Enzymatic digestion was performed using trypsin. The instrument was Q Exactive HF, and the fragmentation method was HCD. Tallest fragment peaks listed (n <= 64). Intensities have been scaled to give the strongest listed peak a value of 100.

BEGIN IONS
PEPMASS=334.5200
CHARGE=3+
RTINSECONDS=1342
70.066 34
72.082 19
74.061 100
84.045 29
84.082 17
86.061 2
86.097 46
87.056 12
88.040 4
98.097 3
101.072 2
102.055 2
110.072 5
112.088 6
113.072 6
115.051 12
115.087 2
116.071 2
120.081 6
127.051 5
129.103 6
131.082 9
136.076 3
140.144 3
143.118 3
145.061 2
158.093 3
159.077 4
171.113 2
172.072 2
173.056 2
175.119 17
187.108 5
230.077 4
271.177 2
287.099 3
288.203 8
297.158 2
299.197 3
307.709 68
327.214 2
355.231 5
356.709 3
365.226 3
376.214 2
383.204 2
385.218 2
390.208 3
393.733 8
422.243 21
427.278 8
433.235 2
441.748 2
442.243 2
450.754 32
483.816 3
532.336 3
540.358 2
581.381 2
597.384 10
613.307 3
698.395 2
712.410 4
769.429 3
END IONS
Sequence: TGGGDGLRLR
Confidence: 0.99
Mods: none
Calculated monoisotopic mass: 1000.5414 Da
Precursor error: -3.2 ppm
Cleavages seen: 7 of 9
Order not fixed by the main ion series: G6-R8
Ion assignments: 74.061 a1 | 86.097 imm(L/I) | 87.056 int GG-28 | 88.040 imm(D) | 112.088 imm(R-17) | 115.051 int GG | 131.082 a2 | 143.118 int GL-28 | 145.061 int GD-28 | 158.093 y1-17 | 159.077 b2 | 171.113 int GL | 172.072 int GGG | 173.056 int GD | 175.119 y1 | 230.077 int GGD | 271.177 y2-17 | 287.099 int GGGD | 288.203 y2 | 299.197 y5-17^2+ | 307.709 y5^2+ | 327.214 int GLR | 356.709 y6-17^2+ | 365.226 y6^2+ | 385.218 y7-17^2+ | 393.733 y7^2+ | 422.243 y8^2+ | 427.278 y3-17 | 441.748 y9-18^2+ | 442.243 y9-17^2+ | 450.754 y9^2+ | 540.358 y4-17 | 597.384 y5-17 | 712.410 y6-17 | 769.429 y7-17